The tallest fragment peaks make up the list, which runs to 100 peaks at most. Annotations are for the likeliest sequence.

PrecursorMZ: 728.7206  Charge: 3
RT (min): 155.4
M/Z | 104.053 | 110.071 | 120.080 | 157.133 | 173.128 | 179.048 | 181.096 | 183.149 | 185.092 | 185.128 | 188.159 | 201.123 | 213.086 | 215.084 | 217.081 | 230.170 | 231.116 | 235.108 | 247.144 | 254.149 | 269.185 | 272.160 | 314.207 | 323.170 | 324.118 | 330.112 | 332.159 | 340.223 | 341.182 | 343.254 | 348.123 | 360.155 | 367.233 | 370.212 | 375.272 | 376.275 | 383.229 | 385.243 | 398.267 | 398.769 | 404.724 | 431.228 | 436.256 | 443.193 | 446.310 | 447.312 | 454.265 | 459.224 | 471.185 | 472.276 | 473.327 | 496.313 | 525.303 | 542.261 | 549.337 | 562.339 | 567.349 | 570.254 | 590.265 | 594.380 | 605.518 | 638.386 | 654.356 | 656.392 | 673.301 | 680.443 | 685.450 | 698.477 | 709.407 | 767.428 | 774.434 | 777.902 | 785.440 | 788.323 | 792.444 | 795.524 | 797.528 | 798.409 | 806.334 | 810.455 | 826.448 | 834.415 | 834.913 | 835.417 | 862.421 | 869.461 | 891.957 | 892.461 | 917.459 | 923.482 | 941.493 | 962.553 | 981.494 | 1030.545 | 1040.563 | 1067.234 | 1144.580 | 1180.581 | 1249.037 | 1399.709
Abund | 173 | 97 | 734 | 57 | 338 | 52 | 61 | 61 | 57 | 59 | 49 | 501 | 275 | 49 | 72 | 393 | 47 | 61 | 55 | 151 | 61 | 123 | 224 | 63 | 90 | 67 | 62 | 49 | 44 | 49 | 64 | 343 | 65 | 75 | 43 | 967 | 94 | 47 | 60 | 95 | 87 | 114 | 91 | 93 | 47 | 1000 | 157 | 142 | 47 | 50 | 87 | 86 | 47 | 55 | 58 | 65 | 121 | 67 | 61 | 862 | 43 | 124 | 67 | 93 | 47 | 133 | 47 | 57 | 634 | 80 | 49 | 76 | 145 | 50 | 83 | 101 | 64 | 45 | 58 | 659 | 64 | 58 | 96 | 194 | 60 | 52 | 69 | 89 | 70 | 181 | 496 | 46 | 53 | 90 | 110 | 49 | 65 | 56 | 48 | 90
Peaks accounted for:
376.275 y1 +K[TMT6plex]
447.312 y2 +A
594.380 y3 +F
709.407 y4 +D
810.455 y5 +T
941.493 y6 +M
1040.563 y7 +V
1399.709 y10 +PDF
201.123 b2 +SL
314.207 b3 +L
385.243 b4 +A
472.276 b5 +S
656.392 b7 +LA
785.440 b8 +E
1144.580 b11 +PDF
792.444 y5-H2O
923.482 y6-H2O
367.233 b4-H2O
454.265 b5-H2O
567.349 b6-H2O
638.386 b7-H2O
767.428 b8-H2O
173.128 a2
157.133 int LA-CO
185.092 int PD-CO
185.128 int LA
213.086 int PD
217.081 int TD
231.116 int VM
247.144 int FV
254.149 int LAS-H2O
272.160 int LAS
330.112 int MTD-H2O
348.123 int MTD
360.155 int PDF
459.224 int PDFV
590.265 int PDFVM
104.053 imm M
120.080 imm F
230.170 tag ion
Suggested sequence: SLLASLAEPDFVMTDFAK[TMT6plex], 99%
Mods: a TMT 6/10/11-plex tag on K18
Mass error: +0.6 ppm
Species: Felis catus
Precursor neutral mass: 2183.140 Da
Order not shown by the fragments: S1-L2, L6-A7, P9-F11

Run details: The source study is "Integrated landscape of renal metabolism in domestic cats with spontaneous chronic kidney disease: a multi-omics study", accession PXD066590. Sample: Felis catus. Sample details: material: kidney cortex. Digested with trypsin. Source instrument: Orbitrap Fusion Lumos.